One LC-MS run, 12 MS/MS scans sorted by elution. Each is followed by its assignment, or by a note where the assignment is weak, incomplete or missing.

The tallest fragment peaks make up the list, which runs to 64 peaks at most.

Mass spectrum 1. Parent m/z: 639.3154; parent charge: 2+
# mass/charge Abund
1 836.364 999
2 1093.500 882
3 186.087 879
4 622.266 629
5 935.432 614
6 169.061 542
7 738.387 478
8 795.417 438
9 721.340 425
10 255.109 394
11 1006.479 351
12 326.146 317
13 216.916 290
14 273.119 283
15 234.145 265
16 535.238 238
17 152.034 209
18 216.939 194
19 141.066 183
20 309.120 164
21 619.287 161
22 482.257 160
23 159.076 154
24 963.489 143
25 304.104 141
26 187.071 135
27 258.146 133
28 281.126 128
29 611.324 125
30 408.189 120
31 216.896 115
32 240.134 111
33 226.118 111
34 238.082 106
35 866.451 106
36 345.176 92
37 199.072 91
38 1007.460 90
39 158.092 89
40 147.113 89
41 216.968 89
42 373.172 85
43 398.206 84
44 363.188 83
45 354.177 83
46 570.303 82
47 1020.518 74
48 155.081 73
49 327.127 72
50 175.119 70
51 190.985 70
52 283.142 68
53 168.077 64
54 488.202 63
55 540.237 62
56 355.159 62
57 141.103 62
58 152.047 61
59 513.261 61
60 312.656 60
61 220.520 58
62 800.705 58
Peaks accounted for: y1 = 175.119 | y6 = 570.303 | y8 = 738.387 | y9 = 795.417 | y9^2 = 398.206 | y10 = 866.451 | y11 = 963.489 | y11^2 = 482.257 | y12 = 1020.518 | b2 = 187.071 | b7 = 540.237 | y1-NH3 = 158.092 | y7-NH3^2 = 312.656 | b2-H2O = 169.061 | b8-H2O = 619.287 | a2 = 159.076 | int. AGP = 226.118 | int. GPAG = 283.142 | int. EAGP = 355.159
Assignment: GEAGPAGPAGP(+15.99)AGPR, probability 0.35 or GEAGPAGPAGPAGP(+15.99)R, probability 0.35
The doubt is over which residue is modified.

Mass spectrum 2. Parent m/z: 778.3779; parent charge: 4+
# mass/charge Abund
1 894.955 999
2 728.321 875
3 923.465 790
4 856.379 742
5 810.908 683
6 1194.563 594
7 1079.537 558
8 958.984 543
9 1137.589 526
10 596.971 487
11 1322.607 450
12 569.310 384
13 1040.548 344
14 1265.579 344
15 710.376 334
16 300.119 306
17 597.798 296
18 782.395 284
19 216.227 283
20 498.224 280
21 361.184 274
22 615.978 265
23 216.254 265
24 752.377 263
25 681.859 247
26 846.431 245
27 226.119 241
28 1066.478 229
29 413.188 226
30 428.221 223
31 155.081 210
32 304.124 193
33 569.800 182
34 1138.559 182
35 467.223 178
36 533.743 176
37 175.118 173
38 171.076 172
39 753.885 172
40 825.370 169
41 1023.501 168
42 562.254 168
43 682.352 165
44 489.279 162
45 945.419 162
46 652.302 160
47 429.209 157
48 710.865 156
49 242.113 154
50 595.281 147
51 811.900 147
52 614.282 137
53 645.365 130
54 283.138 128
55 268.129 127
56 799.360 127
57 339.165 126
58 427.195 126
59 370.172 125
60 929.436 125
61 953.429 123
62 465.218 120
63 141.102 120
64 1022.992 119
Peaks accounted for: y1 = 175.118 | y3 = 361.184 | y4 = 489.279 | y6 = 645.365 | y10 = 1040.548 | y11 = 1137.589 | y11^2 = 569.310 | y14^2 = 681.859 | y15^2 = 710.376 | y16^2 = 753.885 | y17^2 = 782.395 | y18^2 = 810.908 | y19^2 = 846.431 | y20^2 = 894.955 | y20^3 = 596.971 | y21^2 = 923.465 | y21^3 = 615.978 | y22^2 = 958.984 | y24^3 = 682.352 | y25^2 = 1079.537 | y26^3 = 752.377 | b3 = 242.113 | b9 = 799.360 | b10 = 856.379 | b11 = 953.429 | b12 = 1066.478 | b12^2 = 533.743 | b13^2 = 562.254 | b15 = 1265.579 | b16 = 1322.607 | b7-H2O = 595.281 | int. GP = 155.081 | int. P(+15.99)G = 171.076 | int. PQ = 226.119 | int. GPP(+15.99) = 268.129 | int. GPQ = 283.138 | int. P(+15.99)GE = 300.119 | int. PP(+15.99)GA = 339.165 | int. P(+15.99)GAAG = 370.172 | int. PAGGSG = 427.195 | int. PP(+15.99)GAAG = 467.223 | int. P(+15.99)GEKGE = 614.282
Assignment: GAP(+15.99)GEKGEGGPP(+15.99)GAAGPAGGSGPAGPP(+15.99)GPQGVKGER, probability 0.60

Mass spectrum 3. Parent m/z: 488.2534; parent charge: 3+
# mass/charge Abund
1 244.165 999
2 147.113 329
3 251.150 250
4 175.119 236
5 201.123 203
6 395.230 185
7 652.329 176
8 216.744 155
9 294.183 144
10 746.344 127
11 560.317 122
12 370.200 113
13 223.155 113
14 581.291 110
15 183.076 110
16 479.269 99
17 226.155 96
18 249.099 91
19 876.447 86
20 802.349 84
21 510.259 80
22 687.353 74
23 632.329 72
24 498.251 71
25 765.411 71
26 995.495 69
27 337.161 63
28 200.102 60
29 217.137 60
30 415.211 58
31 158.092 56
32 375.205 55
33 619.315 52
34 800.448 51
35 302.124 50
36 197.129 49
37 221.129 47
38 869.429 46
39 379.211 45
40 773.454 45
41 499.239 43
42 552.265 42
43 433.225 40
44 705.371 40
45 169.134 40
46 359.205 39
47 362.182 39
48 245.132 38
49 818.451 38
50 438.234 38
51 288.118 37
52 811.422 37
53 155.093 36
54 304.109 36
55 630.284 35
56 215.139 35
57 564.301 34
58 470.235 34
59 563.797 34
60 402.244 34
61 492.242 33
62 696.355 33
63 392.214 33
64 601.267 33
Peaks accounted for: y1 = 147.113 | y2 = 294.183 | y3 = 395.230 | y4 = 510.259 | y5 = 581.291 | y6 = 652.329 | y7 = 765.411 | y8 = 876.447 | y10^2 = 563.797 | y11^2 = 632.329 | y12^2 = 696.355 | b2 = 200.102 | b3 = 337.161 | b7 = 811.422 | y4-H2O = 492.242 | y9-H2O = 995.495 | y9-H2O^2 = 498.251 | y12-H2O^2 = 687.353 | b2-NH3 = 183.076 | b4-NH3 = 433.225 | int. ADT = 288.118 | int. LHQ(-17.03) = 362.182 | int. QHL = 379.211 | int. HLHQ(-17.03) = 499.239 | y10^2 isotope = 564.301
Assignment: AQHLHQ(-17.03)LAADTFK, probability 0.65

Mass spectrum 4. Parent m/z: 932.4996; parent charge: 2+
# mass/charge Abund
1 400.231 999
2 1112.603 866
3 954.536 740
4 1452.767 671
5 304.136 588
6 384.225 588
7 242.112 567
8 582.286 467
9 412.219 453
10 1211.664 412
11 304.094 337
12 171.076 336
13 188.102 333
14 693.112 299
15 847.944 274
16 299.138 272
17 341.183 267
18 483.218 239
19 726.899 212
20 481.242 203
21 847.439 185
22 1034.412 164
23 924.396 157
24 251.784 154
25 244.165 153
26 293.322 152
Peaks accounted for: y3 = 400.231 | y9 = 954.536 | y11 = 1112.603 | y12 = 1211.664 | y15 = 1452.767 | y15^2 = 726.899 | y18^2 = 847.439 | b4 = 341.183 | b5 = 412.219 | b7 = 582.286 | a5 = 384.225 | int. P(+15.99)G = 171.076 | int. P(+15.99)GA = 242.112 | int. P(+15.99)GAP(+15.99)GA = 483.218 | y18^2 isotope = 847.944
Assignment: GLP(+15.99)GAP(+15.99)GAVGTP(+15.99)GITGIPQR, probability 0.40

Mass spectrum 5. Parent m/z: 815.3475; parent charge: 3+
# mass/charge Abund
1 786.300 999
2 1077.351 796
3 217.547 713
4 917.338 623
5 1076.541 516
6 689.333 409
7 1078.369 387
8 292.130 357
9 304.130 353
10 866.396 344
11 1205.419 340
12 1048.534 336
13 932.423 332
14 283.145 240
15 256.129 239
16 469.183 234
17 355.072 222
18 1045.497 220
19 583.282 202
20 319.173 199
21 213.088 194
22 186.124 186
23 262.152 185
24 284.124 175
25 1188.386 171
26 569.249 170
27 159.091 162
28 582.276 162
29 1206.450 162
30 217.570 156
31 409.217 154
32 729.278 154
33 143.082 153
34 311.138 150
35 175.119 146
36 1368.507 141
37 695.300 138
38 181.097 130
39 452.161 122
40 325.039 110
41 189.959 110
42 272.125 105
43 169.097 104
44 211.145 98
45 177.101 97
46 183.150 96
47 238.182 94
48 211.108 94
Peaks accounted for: y1 = 175.119 | y2 = 262.152 | y3 = 409.217 | y4 = 569.249 | y5 = 729.278 | y6 = 786.300 | y7 = 917.338 | y9 = 1205.419 | y10 = 1368.507 | b2 = 311.138 | b4 = 583.282 | b7 = 866.396 | b9 = 1076.541 | y9-NH3 = 1188.386 | a2 = 283.145 | int. PDA = 284.124 | int. YQC(+57.02) = 452.161
Assignment: YFSK(+57.02)PDAPIYQC(+57.02)MGC(+57.02)C(+57.02)FSR, probability 0.50 or (+57.02)-YFSKPDAPIYQC(+57.02)MGC(+57.02)C(+57.02)FSR, probability 0.15 or YFSKPD(+57.02)APIYQC(+57.02)MGC(+57.02)C(+57.02)FSR, probability 0.05
The doubt is over which residue is modified.

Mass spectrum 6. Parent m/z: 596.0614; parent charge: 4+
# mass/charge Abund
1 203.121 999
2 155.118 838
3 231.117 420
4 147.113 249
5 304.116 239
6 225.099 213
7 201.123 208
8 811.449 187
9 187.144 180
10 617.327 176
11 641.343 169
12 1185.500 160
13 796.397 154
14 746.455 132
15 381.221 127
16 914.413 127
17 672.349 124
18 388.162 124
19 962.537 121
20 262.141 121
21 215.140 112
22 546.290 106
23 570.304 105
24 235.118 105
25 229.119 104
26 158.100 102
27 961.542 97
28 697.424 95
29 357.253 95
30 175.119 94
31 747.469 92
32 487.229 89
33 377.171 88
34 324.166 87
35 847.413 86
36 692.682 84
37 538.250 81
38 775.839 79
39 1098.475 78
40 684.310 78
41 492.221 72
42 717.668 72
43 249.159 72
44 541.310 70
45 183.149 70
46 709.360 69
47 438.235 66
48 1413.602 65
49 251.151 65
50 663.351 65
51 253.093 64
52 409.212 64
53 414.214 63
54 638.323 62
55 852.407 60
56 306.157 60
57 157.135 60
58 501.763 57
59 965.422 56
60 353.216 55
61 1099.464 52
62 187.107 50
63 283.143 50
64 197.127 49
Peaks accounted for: y1 = 147.113 | y3 = 381.221 | y5 = 638.323 | y6 = 709.360 | y7 = 796.397 | b5 = 541.310 | b11^2 = 672.349 | b11-H2O^2 = 663.351
Assignment: RLGVDLDRWMTIQSAEQPHK with an M+1 precursor, probability 0.90

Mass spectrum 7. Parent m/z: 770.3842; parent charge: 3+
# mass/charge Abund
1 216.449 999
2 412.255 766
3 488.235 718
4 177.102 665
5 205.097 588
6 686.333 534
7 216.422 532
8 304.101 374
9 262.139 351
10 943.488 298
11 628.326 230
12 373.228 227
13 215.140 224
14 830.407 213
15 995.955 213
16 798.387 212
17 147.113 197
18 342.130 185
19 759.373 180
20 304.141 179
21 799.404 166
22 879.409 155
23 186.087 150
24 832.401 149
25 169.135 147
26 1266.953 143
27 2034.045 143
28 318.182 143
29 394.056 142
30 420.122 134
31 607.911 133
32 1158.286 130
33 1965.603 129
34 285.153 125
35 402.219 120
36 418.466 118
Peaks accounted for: y1 = 147.113 | y4 = 412.255 | y6 = 628.326 | y7 = 759.373 | y8 = 830.407 | y9 = 943.488 | b8 = 879.409 | int. NGI = 285.153
Assignment: SDIDSVYVTTNGIIAMSEPPAK with an M+1 precursor, probability 0.90

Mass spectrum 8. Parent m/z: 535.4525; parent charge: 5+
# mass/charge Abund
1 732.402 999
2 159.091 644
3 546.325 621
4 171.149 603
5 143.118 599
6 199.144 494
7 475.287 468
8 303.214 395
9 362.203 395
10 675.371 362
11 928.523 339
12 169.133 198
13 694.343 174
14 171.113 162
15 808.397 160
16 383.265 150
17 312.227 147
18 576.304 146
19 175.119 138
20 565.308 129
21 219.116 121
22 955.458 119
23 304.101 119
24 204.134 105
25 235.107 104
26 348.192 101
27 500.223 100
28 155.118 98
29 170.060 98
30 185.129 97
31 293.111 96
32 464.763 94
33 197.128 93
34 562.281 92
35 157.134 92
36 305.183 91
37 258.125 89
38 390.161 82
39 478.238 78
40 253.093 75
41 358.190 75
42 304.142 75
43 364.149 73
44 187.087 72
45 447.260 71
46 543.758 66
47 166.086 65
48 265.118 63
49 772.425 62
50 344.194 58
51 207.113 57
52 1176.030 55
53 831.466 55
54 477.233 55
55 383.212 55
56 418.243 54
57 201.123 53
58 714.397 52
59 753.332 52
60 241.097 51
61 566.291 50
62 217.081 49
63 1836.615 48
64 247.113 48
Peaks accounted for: y1 = 175.119 | y2 = 303.214 | y3 = 418.243 | y4 = 565.308 | y5 = 694.343 | y6 = 808.397 | y7 = 955.458 | y7^2 = 478.238 | y8^2 = 543.758 | b2 = 171.113 | b20-H2O^2 = 1176.030 | a2 = 143.118
Assignment: AVM(+15.99)VSHYIHDLSSEMFNEFDKR with an M+2 precursor, probability 0.55 or AVMVSHYIHDLSSEM(+15.99)FNEFDKR with an M+2 precursor, probability 0.25 or AVMVSH(+15.99)YIHDLSSEMFNEFDKR with an M+2 precursor, probability 0.05 or AVMVSHYIH(+15.99)DLSSEMFNEFDKR with an M+2 precursor, probability 0.05
The doubt is over which residue is modified.

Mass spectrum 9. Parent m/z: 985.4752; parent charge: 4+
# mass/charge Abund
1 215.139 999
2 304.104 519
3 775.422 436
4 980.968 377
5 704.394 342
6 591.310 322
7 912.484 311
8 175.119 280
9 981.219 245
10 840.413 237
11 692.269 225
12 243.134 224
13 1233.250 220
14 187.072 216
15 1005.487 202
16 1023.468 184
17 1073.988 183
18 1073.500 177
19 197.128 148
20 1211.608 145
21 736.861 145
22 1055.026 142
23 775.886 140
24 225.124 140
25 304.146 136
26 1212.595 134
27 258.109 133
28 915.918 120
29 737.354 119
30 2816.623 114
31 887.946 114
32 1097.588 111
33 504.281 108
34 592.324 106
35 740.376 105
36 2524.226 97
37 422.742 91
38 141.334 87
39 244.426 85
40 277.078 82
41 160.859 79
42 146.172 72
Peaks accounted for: y1 = 175.119 | y4 = 504.281 | y5 = 591.310 | y6 = 704.394 | y7 = 775.422 | y8 = 912.484 | y10 = 1097.588 | y11 = 1211.608 | y13^2 = 736.861 | y16^2 = 915.918 | y19^2 = 1073.500 | b2 = 243.134 | b13^2 = 740.376 | b14^2 = 775.886 | b15^2 = 840.413 | b2-H2O = 225.124 | b16-H2O^2 = 887.946 | a2 = 215.139 | p-NH3^4 = 980.968 | int. GE = 187.072 | int. GEA = 258.109 | p-NH3^4 isotope = 981.219
Assignment: EIGEATEHLTRLEAELTDVQDDNFNANHALSSLER with an M+1 precursor, probability 0.85

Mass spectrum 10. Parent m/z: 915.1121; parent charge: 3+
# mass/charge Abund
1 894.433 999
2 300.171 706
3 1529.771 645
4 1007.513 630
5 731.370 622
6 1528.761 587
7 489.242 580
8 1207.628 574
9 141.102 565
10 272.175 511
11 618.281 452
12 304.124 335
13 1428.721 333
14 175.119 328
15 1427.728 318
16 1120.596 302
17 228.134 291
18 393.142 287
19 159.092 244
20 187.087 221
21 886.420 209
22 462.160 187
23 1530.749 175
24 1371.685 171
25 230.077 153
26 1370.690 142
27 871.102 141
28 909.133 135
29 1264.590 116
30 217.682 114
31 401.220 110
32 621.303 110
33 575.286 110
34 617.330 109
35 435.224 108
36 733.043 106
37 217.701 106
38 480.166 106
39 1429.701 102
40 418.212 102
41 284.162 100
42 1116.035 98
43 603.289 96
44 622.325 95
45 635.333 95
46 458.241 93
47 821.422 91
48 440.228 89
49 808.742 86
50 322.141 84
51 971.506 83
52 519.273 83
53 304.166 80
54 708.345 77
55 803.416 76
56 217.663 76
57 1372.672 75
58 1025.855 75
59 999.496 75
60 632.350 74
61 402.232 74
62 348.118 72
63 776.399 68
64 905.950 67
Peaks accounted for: y1 = 175.119 | y5 = 575.286 | y8 = 886.420 | y9 = 999.496 | b2 = 228.134
Assignment: VQADVGSIGGMVSHEFQLPVDVGEDR with an M+2 precursor, probability 0.55

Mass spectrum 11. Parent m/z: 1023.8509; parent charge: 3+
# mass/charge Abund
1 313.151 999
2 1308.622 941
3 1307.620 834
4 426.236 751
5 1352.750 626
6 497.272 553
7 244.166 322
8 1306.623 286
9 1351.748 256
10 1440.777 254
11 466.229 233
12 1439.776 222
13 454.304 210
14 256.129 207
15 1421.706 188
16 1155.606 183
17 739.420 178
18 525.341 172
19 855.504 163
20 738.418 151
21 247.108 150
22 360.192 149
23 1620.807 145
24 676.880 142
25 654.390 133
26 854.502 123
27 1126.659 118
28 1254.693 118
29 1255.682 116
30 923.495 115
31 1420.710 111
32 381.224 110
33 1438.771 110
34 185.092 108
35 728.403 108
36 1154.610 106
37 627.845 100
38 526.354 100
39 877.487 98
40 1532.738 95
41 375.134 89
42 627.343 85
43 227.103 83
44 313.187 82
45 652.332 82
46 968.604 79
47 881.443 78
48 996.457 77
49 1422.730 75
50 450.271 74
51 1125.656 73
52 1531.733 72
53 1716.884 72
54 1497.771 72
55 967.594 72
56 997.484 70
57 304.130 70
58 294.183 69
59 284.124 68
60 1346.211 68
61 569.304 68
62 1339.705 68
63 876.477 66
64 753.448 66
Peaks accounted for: -
Assignment: unidentified

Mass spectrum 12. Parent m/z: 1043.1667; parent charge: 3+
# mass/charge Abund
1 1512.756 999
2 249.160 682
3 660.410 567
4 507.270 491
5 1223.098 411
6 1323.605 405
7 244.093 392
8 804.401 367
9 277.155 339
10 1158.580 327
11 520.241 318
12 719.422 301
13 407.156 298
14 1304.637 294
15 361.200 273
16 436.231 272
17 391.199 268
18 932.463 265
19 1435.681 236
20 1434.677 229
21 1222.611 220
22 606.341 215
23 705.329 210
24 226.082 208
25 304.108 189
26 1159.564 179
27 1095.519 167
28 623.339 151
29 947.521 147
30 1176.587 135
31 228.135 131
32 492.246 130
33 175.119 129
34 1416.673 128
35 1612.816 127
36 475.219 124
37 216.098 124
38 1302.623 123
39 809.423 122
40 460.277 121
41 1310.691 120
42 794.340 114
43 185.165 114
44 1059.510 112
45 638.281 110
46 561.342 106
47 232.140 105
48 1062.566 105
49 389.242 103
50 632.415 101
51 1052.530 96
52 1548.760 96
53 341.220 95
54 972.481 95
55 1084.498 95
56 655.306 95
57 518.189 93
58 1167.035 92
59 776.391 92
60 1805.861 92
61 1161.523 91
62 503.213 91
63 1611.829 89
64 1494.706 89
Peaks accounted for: y3 = 389.242 | y4 = 460.277 | y5 = 623.339 | y6 = 809.423 | y7 = 972.481 | y8 = 1059.510 | y10 = 1302.623 | y12 = 1512.756 | y13 = 1611.829 | y19^2 = 1052.530 | y21^2 = 1158.580 | y23^2 = 1222.611 | b2 = 277.155 | b3 = 391.199 | b4 = 520.241 | b22^2 = 1159.564 | y26-H2O^2 = 1416.673 | b4-NH3 = 503.213 | b7-NH3 = 794.340 | b19-H2O^2 = 932.463 | a2 = 249.160 | a4 = 492.246 | int. GGL = 228.135 | int. DAG = 244.093 | int. NEY = 407.156
Assignment: YLNEYGAPDAGGLGHVPLGWSYWYALEK with an M+1 precursor, probability 0.85

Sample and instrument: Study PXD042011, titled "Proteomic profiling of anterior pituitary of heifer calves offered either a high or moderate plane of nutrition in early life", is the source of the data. This sample is of Bos taurus origin. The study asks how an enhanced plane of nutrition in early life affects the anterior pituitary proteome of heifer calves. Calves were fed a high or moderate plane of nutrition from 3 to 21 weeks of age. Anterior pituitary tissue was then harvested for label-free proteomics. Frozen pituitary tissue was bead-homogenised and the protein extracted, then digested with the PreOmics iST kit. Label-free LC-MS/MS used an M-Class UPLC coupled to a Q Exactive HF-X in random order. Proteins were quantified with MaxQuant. Sample details: material: anterior pituitary; time: 21 weeks of age. Enzyme used for proteolysis: trypsin. MS/MS fragmentation: HCD.